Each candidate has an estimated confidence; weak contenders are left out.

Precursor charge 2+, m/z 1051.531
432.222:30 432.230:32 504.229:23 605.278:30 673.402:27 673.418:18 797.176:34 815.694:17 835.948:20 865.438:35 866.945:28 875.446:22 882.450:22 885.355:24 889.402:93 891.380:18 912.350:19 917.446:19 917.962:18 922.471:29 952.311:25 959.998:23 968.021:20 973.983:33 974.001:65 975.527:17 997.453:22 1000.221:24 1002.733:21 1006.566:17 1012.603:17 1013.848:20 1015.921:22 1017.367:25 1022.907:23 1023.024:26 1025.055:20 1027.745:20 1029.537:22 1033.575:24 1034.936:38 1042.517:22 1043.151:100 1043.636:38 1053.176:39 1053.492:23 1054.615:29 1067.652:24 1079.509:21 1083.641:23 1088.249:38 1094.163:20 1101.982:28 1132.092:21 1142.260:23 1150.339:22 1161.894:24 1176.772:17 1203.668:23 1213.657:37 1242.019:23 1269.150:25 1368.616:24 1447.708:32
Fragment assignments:
432.222: y3
504.229: b4
605.278: b5
673.402: y5
865.438: y15++
889.402: b7
917.446: b16++
974.001: b17++
1042.517: precursor-H2O++
1213.657: y11
Ranking:
  MQIMTHFPGAISDKIYIH: 99%
Elemental formula: C96H148N24O25S2
Monoisotopic mass: 2101.0489 Da
Intensity explained: 22%
Protein match: D-beta-hydroxybutyrate dehydrogenase, mitochondrial (Bdh1, Q80XN0)
Protein's organism: Mus musculus

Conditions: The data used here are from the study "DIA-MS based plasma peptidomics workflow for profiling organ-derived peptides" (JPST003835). Origin (species): Mus musculus. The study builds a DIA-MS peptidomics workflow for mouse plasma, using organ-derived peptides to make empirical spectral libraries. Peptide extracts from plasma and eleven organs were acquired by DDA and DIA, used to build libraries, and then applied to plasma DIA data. The sample: material: kidney; extract: endogenous peptide extract. Peptides analyzed as is, no protease digest. Instrument of acquisition: timsTOF HT.